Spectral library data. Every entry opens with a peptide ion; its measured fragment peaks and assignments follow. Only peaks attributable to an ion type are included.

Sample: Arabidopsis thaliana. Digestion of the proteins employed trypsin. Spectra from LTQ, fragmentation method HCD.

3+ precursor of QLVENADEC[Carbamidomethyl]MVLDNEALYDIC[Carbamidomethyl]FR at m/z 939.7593
(104.053 : 47) "imm. M"
(120.081 : 20) "imm. F"
(133.043 : 19) "imm. C(cam)"
(136.076 : 23) "imm. Y"
(175.119 : 42) "y1"
(186.087 : 20) "internal NA"
(214.154 : 22) "a2"
(229.118 : 15) "internal VE"
(230.077 : 15) "internal DN"
(242.149 : 39) "b2"
(244.093 : 30) "internal EN"
(315.131 : 15) "internal ENA"
(322.187 : 21) "y2"
(324.190 : 13) "b3-NH3"
(341.218 : 26) "b3"
(343.160 : 17) "internal VEN"
(359.120 : 17) "internal DNE"
(430.154 : 14) "internal ENAD"
(452.249 : 17) "b4-H2O"
(472.201 : 15) "internal LDNE"
(482.217 : 54) "y3"
(595.302 : 59) "y4"
(638.314 : 23) "b6-NH3"
(710.328 : 64) "y5"
(770.365 : 13) "b7"
(873.391 : 100) "y6"
(899.407 : 13) "b8"
(986.476 : 54) "y7"
(1057.512 : 64) "y8"
(1186.554 : 14) "y9"
(1190.477 : 16) "b10"
(1300.595 : 17) "y10"
(1415.627 : 21) "y11"
(1528.719 : 14) "y12"
Est. probability: 99%